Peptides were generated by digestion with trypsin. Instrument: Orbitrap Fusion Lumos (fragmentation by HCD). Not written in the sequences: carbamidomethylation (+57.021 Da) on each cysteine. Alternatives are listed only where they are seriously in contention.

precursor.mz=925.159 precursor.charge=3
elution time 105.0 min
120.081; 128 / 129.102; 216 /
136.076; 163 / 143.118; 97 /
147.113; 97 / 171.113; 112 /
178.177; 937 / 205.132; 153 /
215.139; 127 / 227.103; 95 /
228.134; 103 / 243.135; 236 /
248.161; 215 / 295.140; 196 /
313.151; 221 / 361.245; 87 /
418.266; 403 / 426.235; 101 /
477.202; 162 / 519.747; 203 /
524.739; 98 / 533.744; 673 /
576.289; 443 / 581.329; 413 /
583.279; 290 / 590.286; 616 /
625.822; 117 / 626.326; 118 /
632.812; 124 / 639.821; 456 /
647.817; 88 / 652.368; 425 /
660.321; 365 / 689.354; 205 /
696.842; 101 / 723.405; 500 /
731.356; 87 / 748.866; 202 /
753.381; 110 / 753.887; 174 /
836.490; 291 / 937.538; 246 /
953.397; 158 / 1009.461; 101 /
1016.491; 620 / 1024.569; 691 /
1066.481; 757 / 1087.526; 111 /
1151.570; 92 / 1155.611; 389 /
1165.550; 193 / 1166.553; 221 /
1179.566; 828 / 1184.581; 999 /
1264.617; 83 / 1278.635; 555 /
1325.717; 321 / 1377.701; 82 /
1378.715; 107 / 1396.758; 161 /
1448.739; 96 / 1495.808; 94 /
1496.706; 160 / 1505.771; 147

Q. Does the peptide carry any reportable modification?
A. No, there is none to report.

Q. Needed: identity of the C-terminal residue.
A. That is lysine (K).

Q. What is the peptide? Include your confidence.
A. LPETGTHDSAGLVVAGLMSTLAAYGLTK, probability 0.98

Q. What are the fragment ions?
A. 147.113 (y_1) | 248.161 (y_2) | 361.245 (y_3) | 418.266 (y_4) | 581.329 (y_5) | 652.368 (y_6) | 723.405 (y_7) | 836.490 (y_8) | 937.538 (y_9) | 1024.569 (y_10) | 1155.611 (y_11) | 1325.717 (y_13) | 1396.758 (y_14) | 1495.808 (y_15) | 1009.461 (b_10) | 1066.481 (b_11) | 533.744 (b_11²⁺) | 1179.566 (b_12) | 590.286 (b_12²⁺) | 1278.635 (b_13) | 639.821 (b_13²⁺) | 1377.701 (b_14) | 689.354 (b_14²⁺) | 1448.739 (b_15) | 1505.771 (b_16) | 753.381 (b_16²⁺) | 129.102 (y_1-H2O) | 524.739 (b_11-H2O²⁺) | 1151.570 (a_12) | 143.118 (internal GL-CO) | 171.113 (internal GL) | 215.139 (internal TL) | 227.103 (internal PE) | 228.134 (internal VAG) | 136.076 (imm(Y)) | 753.887 (b_16²⁺ M+1) | 1378.715 (b_14 M+1)

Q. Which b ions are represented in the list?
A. b10, b11, b12, b13, b14, b15 and b16.

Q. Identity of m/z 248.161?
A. That's y_2 at m/z 248.161, in other words the last 2 residues (TK), charge 1+.

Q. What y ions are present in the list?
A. y1, y2, y3, y4, y5, y6, y7, y8, y9, y10, y11, y13, y14 and y15.

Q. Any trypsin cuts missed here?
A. No missed cleavages.